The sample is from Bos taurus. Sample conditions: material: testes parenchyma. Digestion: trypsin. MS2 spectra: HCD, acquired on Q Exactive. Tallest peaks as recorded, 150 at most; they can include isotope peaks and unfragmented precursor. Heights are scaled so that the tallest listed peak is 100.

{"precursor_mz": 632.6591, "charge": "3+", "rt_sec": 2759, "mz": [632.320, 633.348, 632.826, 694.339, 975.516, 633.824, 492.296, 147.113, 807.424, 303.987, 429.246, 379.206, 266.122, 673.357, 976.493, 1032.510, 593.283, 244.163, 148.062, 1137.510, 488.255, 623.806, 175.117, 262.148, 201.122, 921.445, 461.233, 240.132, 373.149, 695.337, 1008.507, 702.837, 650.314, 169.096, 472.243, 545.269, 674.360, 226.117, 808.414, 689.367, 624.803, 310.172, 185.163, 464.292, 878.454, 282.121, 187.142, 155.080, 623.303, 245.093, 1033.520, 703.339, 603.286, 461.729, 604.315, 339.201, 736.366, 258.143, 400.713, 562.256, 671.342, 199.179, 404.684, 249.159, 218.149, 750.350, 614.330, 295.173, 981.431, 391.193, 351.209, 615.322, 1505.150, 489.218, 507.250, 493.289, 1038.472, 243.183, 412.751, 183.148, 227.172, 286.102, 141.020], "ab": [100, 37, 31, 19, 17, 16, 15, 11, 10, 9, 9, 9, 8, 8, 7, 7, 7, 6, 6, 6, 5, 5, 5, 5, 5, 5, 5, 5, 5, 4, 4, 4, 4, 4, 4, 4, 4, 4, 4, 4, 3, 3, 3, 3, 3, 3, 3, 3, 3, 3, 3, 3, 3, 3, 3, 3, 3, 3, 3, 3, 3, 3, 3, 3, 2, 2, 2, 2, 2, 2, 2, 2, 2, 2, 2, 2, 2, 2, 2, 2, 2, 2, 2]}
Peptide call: AGHIIPM[Oxidation]QGPALTTTESR, almost certain
Molecular formula: C80H134N24O27S
Error: -0.9 ppm
Bond coverage: 14 of 17
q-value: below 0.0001
Protein's organism: Bos taurus
Fragment ions: 175.117 [y1]; 226.117 [int. GPA]; 262.148 [y2]; 266.122 [b3]; 295.173 [b6^2]; 339.201 [int. GPAL]; 351.209 [a4]; 373.149 [int. PM[Oxidation]Q]; 379.206 [b4]; 391.193 [y3]; 461.233 [b9^2]; 464.292 [a5]; 488.255 [y9^2]; 492.296 [b5]; 545.269 [b11^2]; 593.283 [y5]; 694.339 [y6]; 695.337 [y6+i]; 702.837 [y13^2]; 703.339 [y13^2+i]; 736.366 [b7]; 807.424 [y7]; 878.454 [y8]; 921.445 [b9]; 975.516 [y9]; 1032.510 [y10]; 1033.520 [y10+i]